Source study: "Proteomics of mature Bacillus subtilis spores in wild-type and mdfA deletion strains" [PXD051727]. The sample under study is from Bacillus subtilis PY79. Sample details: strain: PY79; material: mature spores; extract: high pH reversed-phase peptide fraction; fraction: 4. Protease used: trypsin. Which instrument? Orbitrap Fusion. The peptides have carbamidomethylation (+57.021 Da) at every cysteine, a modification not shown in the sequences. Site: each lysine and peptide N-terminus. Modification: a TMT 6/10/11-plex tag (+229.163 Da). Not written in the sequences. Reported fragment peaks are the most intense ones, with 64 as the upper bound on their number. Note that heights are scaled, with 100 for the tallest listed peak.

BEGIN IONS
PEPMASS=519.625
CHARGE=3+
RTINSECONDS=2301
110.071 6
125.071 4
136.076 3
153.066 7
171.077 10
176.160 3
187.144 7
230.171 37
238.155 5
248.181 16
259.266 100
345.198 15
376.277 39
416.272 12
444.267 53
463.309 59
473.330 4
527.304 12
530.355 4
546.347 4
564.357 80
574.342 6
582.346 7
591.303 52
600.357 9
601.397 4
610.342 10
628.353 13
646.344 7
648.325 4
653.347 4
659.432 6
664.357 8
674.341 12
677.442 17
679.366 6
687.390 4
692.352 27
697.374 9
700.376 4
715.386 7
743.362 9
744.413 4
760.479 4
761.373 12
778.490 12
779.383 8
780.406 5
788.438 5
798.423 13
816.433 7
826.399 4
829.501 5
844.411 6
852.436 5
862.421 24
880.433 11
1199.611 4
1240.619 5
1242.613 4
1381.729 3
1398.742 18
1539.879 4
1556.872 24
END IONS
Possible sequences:
* DVM(+15.99)TSTLTSK [99%]
Modifications: oxidation on M3; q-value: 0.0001; From protein: Phosphate acyltransferase (plsX, P71018); Organism: Bacillus subtilis; Measured neutral mass: 1555.853 Da
Matched peaks: 376.277 is y(1), 463.309 is y(2), 564.357 is y(3), 677.442 is y(4), 778.490 is y(5), 345.198 is b(1), 444.267 is b(2), 591.303 is b(3), 692.352 is b(4), 779.383 is b(5), 880.433 is b(6), 546.347 is y(3)-H2O, 659.432 is y(4)-H2O, 760.479 is y(5)-H2O, 527.304 is b(3)-CH4SO, 628.353 is b(4)-CH4SO, 674.341 is b(4)-H2O, 715.386 is b(5)-CH4SO, 761.373 is b(5)-H2O, 816.433 is b(6)-CH4SO, 862.421 is b(6)-H2O, 416.272 is a(2), 664.357 is a(4), 852.436 is a(6), 1556.872 is precursor, 230.171 is tag ion